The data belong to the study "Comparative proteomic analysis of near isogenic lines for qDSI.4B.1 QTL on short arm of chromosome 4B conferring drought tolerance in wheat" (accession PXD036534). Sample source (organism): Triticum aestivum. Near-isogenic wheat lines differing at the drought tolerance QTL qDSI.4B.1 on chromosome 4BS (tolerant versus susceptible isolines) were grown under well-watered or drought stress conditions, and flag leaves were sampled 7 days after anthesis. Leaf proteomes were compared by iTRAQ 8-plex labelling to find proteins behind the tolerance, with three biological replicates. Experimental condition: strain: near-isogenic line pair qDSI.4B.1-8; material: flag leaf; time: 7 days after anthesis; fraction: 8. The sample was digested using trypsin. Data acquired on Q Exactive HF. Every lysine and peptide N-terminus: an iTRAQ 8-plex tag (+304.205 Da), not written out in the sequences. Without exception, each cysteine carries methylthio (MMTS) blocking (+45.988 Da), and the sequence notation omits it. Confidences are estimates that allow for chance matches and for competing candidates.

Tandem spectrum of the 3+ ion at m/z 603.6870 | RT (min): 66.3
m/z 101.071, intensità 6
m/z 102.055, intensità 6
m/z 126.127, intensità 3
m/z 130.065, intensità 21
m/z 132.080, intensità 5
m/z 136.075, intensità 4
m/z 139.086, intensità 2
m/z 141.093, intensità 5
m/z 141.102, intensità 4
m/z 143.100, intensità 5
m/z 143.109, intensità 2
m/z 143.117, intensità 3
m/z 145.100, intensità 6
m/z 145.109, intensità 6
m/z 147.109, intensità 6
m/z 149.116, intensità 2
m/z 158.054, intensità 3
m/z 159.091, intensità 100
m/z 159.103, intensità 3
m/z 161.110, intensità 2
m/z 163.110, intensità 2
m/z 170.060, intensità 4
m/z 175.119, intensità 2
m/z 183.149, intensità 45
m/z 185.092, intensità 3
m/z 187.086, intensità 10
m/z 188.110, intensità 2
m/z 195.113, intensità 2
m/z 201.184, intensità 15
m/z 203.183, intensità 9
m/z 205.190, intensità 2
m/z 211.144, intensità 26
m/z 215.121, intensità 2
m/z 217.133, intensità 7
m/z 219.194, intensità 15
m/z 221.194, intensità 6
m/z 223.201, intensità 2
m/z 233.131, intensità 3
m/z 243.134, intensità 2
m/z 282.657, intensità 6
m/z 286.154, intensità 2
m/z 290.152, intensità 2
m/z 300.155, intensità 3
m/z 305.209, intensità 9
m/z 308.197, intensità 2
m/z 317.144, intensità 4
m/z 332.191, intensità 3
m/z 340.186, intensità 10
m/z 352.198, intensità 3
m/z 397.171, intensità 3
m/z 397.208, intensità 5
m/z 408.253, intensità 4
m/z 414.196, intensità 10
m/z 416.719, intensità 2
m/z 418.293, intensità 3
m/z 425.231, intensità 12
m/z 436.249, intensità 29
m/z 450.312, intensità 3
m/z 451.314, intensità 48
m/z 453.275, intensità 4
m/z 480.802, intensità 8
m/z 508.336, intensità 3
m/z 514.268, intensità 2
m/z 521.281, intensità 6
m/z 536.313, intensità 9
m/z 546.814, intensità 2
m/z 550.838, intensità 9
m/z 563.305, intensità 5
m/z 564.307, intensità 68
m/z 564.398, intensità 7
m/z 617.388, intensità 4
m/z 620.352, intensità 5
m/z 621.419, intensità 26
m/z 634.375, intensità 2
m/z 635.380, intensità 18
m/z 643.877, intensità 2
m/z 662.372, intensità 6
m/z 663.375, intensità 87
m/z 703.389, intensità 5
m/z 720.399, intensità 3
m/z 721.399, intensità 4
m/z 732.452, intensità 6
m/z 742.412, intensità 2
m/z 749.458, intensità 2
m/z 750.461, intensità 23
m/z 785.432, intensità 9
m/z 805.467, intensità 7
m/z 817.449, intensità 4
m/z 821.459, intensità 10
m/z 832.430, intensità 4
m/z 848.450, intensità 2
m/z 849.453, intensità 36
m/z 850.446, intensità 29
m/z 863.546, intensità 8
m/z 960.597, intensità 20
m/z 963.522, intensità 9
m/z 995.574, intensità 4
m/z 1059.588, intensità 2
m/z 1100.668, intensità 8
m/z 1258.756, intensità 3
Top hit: MQVWPIEGIK (0.99)
Calculated mass: 1808.0480 Da
Neutral mass: 1808.039 Da
Order not shown by the fragments: none
Annotated peaks: 101.071 imm. Q; 102.055 imm. E; 159.091 imm. W; 183.149 int. PI-CO; 211.144 int. PI; 243.134 int. IE; 286.154 int. VW; 300.155 int. IEG; 305.209 cleaved tag; 340.186 int. PIE; 397.208 int. PIEG; 408.253 a1+; 436.249 b1+; 451.314 y1+; 480.802 y6++; 536.313 a2+; 564.307 b2+; 564.398 y2+; 621.419 y3+; 635.380 a3+; 663.375 b3+; 732.452 y4-H2O+; 750.461 y4+; 821.459 a4+; 832.430 b4-NH3+; 849.453 b4+; 863.546 y5+; 960.597 y6+; 1059.588 b6+